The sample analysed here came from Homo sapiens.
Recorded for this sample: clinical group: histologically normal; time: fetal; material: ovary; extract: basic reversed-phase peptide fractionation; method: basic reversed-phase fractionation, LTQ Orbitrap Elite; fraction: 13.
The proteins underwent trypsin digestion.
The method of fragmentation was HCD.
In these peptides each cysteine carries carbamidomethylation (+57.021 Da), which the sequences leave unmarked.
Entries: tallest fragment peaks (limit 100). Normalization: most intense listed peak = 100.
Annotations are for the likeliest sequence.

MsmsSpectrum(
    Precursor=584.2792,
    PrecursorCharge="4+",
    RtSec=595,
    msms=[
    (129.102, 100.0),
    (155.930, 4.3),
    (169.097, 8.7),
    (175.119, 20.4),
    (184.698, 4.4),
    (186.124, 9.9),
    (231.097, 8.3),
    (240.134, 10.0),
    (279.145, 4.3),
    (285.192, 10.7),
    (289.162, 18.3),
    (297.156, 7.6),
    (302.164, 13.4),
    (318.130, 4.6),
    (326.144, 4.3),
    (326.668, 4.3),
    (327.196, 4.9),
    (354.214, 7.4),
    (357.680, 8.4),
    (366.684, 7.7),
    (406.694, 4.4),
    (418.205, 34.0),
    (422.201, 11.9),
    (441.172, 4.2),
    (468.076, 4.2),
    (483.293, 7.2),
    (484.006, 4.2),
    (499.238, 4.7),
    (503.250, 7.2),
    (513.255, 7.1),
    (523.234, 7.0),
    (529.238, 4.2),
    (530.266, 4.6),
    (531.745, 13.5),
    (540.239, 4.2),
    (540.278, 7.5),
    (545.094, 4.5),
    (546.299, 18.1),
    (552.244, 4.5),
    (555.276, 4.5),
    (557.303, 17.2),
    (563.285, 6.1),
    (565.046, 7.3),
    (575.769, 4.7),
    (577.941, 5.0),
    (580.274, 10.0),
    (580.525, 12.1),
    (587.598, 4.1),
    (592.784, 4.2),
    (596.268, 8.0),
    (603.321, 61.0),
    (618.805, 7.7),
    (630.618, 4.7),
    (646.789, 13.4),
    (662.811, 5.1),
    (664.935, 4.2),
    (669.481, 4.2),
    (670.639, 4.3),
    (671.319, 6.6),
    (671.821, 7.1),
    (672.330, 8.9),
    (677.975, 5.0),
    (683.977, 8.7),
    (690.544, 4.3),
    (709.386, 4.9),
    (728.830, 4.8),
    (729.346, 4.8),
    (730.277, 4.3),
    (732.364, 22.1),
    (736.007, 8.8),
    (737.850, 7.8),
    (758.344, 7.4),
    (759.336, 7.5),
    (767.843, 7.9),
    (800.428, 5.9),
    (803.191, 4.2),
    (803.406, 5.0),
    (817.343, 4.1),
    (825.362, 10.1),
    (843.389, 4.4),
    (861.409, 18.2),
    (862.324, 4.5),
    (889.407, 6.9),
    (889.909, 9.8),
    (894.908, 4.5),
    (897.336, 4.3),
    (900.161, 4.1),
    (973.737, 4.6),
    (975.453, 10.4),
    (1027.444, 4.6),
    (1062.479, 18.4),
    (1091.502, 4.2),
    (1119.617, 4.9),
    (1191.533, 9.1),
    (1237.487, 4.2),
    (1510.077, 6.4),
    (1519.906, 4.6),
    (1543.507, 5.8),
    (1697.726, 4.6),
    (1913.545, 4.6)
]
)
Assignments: [(175.119, "y1 +R"), (289.162, "y2 +N"), (418.205, "y3 +E"), (546.299, "y4 +K"), (603.321, "y5 +G"), (302.164, "y5 2+"), (732.364, "y6 +E"), (366.684, "y6 2+"), (861.409, "y7 +E"), (975.453, "y8 +N"), (1062.479, "y9 +S"), (531.745, "y9 2+"), (1191.533, "y10 +E"), (596.268, "y10 2+"), (646.789, "y11 2+ +T"), (767.843, "y14 2+ +GGQ"), (825.362, "y15 2+ +D"), (889.407, "y16 2+ +K"), (683.977, "y19 3+ +SGQ"), (736.007, "y21 3+ +GV"), (186.124, "b2 +KG"), (285.192, "b3 +V"), (557.303, "b6 +SGQ"), (800.428, "b8 +KD"), (894.908, "b18 2+"), (357.680, "y6-H2O 2+"), (843.389, "y7-H2O"), (422.201, "y7-H2O 2+"), (523.234, "y9-NH3 2+"), (759.336, "y14-NH3 2+"), (169.097, "b2-NH3"), (354.214, "b4-H2O"), (540.278, "b6-NH3"), (513.255, "b11-NH3 2+"), (563.285, "b12-H2O 2+"), (671.319, "b14-H2O 2+"), (671.821, "b14-NH3 2+"), (728.830, "b15-NH3 2+"), (231.097, "int TE"), (318.130, "int TES"), (889.909, "y16 2+ isotope")]
Top candidate: KGVSGQKDGGQTESNEEGKENR (prob. 99%)
Molecular formula: C91H152N32O40
Calculated mass: 2333.0844 Da
Error: +1.4 ppm
Explained intensity: 55%
Bond coverage: 17 of 21
Protein match: Ubiquitin-associated protein 2-like (UBAP2L, Q14157)
Location: 103-124
Species: Homo sapiens
Precursor neutral mass: 2333.088 Da
Order not fixed by the main ion series: S4-Q6, G9-Q11